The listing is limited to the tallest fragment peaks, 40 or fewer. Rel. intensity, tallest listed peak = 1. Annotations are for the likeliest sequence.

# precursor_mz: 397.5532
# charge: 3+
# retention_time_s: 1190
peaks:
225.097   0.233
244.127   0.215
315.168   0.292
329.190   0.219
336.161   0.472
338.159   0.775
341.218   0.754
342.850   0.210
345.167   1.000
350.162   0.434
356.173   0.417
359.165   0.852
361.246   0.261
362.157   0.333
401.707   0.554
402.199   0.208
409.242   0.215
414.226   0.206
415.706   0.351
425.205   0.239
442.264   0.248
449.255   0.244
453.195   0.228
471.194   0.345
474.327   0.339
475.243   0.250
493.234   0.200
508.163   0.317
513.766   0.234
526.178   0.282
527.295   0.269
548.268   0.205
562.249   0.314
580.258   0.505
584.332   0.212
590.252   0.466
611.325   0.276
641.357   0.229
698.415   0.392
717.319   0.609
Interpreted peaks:
361.25 → y3
474.33 → y4
698.42 → y6
527.30 → y9++
356.17 → b3
493.23 → b4
580.26 → b5
717.32 → b6
359.17 → b6++
415.71 → b7++
409.24 → y7-H2O++
338.16 → b3-H2O
562.25 → b5-H2O
350.16 → b6-H2O++
513.77 → b9-H2O++
225.10 → int. HS
362.16 → int. HSH
475.24 → int. HSHI
Candidate sequences: {"HAFHSHILTK": "99%"}
Mods: none | Molecular formula: C55H83N17O13 | Precursor error: +1.8 ppm | Protein: Large ribosomal subunit protein bL35 (rpmI, A0A076IW80) | Residues whose order the peaks leave open: A2-F3, L8-K10

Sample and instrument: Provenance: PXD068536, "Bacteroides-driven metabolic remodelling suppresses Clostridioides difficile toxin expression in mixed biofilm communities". This one is from Phocaeicola dorei CL02T00C15. Experimental condition: strain: CL02T00C15; medium: SAB+ broth. The protein sample was treated with trypsin for digestion. The spectra were recorded on timsTOF Pro.